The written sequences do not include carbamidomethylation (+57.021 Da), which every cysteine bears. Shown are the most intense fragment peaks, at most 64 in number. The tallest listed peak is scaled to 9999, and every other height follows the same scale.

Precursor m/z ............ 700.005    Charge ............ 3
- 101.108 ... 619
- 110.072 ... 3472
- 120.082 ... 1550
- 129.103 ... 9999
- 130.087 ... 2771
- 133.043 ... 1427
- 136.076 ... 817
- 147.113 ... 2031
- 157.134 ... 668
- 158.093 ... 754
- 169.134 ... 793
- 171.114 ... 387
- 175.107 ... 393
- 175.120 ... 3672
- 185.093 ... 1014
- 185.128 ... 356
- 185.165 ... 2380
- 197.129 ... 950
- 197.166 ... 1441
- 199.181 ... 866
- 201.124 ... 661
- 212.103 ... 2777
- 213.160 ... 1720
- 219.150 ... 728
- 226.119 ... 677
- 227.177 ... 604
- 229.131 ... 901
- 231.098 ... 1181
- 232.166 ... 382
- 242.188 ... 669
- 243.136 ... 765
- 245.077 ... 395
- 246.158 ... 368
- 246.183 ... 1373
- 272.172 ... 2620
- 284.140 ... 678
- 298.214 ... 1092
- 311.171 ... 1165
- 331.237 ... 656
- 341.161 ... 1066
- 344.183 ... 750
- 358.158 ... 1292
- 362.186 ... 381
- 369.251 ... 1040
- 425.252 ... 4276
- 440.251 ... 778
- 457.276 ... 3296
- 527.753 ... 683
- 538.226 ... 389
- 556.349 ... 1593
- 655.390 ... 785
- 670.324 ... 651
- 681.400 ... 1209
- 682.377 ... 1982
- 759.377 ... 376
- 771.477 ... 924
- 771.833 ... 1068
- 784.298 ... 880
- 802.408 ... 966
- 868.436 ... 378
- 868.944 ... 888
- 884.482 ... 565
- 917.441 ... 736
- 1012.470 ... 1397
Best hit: KLEDLCPSTHN[+0.9840]MDVPNVK, 0.98
Mods: deamidation on N11 | Calculated mass: 2096.9871 Da | Intensity explained: 40% | Bonds covered: 9 of 17 | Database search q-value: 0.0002 | Neutral mass: 2096.993 Da | Residues the ladder does not order: K1-L2, E3-C6, P7-T9, M12-D13, P15-N16
Ions assigned:
101.108	a1
110.072	imm(H)
129.103	y1-H2O
130.087	y1-NH3
133.043	imm(C(cam))
147.113	y1
242.188	b2
246.183	y2
311.171	int(VPN)
440.251	y4-NH3
457.276	y4
527.753	y9(2+)
538.226	int(PSTHN[+0.9840])
556.349	y5
670.324	y12(2+)
759.377	b6
771.833	b13(2+)
802.408	y7
917.441	y8

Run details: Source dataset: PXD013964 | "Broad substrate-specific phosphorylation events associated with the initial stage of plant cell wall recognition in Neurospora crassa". Organism of origin: Neurospora crassa. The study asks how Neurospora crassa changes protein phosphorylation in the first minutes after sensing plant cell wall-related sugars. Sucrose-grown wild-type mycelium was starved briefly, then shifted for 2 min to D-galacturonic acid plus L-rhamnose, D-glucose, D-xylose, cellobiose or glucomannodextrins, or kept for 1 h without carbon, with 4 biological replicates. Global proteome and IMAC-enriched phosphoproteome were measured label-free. Conditions of this sample: strain: FGSC 2489; genotype: wild type; medium: Vogel's salts, pre-grown on 2% sucrose; treatment: D-galacturonic acid + L-rhamnose; dose: 1 mM each; time: 2 minute. Proteins were digested with trypsin. Data acquired on Q Exactive.